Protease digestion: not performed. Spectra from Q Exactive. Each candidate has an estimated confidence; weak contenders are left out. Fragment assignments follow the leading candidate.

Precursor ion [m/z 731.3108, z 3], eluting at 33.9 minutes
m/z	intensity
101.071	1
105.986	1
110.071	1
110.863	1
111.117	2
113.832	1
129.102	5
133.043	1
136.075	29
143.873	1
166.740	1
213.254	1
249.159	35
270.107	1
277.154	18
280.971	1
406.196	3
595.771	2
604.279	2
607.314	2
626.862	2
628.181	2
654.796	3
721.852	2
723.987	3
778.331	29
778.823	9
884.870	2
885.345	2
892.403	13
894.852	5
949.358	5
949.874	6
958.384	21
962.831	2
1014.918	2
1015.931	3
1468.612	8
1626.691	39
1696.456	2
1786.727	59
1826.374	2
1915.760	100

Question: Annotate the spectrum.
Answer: 1915.760 (y16); 1786.727 (y15); 1626.691 (y14); 249.159 (a2); 136.075 (immonium Y); 778.331 (y13(2+)); 958.384 (y16(2+)); 277.154 (b2); 892.403 (y7); 1468.612 (y12); 949.874 (y16-NH3(2+)); 654.796 (y11(2+)); 406.196 (b3); 885.345 (y15-NH3(2+)); 604.279 (y10(2+)); 1014.918 (y17(2+)); 884.870 (y15-H2O(2+)); 133.043 (immonium C(cam)); 101.071 (immonium Q)

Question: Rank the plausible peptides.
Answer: YLEC(+57.02)ASC(+57.02)TSLDQSC(+57.02)ERGR
Confidence in the match: high